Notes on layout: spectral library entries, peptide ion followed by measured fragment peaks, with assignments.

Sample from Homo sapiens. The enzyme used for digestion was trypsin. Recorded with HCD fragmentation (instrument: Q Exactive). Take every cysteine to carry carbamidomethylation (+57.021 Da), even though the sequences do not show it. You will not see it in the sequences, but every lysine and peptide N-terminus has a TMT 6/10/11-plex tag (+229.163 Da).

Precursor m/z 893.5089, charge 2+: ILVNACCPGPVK
120.08:1 | 124.18:1 | 133.04:3 C(cam) immonium | 136.08:4 | 138.05:13
169.13:3 int PV-CO | 175.12:3 | 176.16:2 | 181.10:2 | 194.87:2
197.13:2 int PV | 204.09:2 | 225.72:2 | 230.17:100 intact tag | 248.18:16
294.16:2 | 315.26:31 a1 | 323.21:4 | 342.25:2 | 343.25:60 b1
346.12:3 int NAC | 351.20:3 int PGPV | 376.28:42 y1 | 428.34:4 a2 | 441.86:2
456.34:52 b2 | 473.33:2 | 478.09:2 | 527.41:4 a3 | 532.27:3
555.41:23 b3 | 572.40:27 y3 | 629.42:11 y4 | 641.45:3 a4 | 669.45:26 b4
713.50:3 | 726.47:61 y5 | 740.49:15 b5 | 809.51:3 | 872.52:8 a6
885.00:5 precursor-NH3 2+ | 886.50:12 y6 | 900.52:4 b6 | 969.54:4 | 1032.55:13 a7
1046.53:10 y7 | 1060.55:12 b7 | 1188.09:3 | 1214.61:9 b9 | 1231.61:14 y9
1279.06:3 | 1330.68:12 y10 | 1410.75:3 b11 | 1443.76:10 y11 | 1479.93:3
1628.89:14 | 1631.89:11 | 1782.83:4
Estimated confidence: 99%

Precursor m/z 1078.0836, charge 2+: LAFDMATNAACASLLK
138.06:11 | 168.07:4 | 173.15:3 | 175.16:3 | 176.16:8
186.15:3 | 188.16:6 | 204.09:3 | 226.12:3 | 230.17:100 intact tag
248.18:5 | 301.10:4 | 315.26:32 a1 | 334.14:3 int AFD | 342.27:6
343.25:53 b1 | 376.28:56 y1 | 386.30:7 a2 | 389.18:3 | 414.29:35 b2
428.34:3 | 439.74:3 | 456.34:11 | 481.25:4 | 489.36:26 y2
533.36:5 a3 | 561.36:11 b3 | 582.80:6 | 602.44:13 y3 | 660.42:6
676.39:70 b4 | 689.48:15 y4 | 731.46:4 | 760.51:9 y5 | 779.43:2 a5
807.43:19 b5 | 850.47:3 a6 | 860.51:2 | 878.47:15 b6 | 920.54:14 y6
951.52:2 a7 | 961.50:2 b7-H2O | 979.51:7 b7 | 991.58:11 y7 | 1062.62:7 y8
1069.57:4 precursor-NH3 2+ | 1075.55:2 b8-H2O | 1093.55:14 b8 | 1121.54:3 | 1164.59:12 b9
1176.66:5 y9 | 1235.63:8 b10 | 1277.72:8 y10 | 1348.75:8 y11 | 1389.25:4
1466.70:4 b12 | 1479.79:7 y12 | 1553.73:2 b13 | 1595.81:2 | 1742.88:2
1779.90:3 b15 | 1813.92:4 | 1998.03:5 | 2001.04:3
Estimated confidence: 99%